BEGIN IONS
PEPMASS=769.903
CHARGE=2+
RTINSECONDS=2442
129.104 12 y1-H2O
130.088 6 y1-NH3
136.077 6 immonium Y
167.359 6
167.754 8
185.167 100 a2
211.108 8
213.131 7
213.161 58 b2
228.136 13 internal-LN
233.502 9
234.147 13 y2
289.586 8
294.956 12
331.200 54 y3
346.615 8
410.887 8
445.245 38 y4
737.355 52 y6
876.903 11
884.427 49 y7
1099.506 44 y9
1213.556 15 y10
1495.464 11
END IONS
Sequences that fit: {"LVLNSQFYENPSK": "99%"}
Modifications: none
Elemental formula: C70H107N17O22
Theoretical neutral mass: 1537.7777 Da
Backbone bonds with an ion: 8 of 12
From protein: Serine/threonine-protein phosphatase CPPED1 (CPPED1, Q9BRF8)
Neutral mass: 1537.791 Da

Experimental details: The specimen is from Homo sapiens. MS2 fragmentation method: HCD.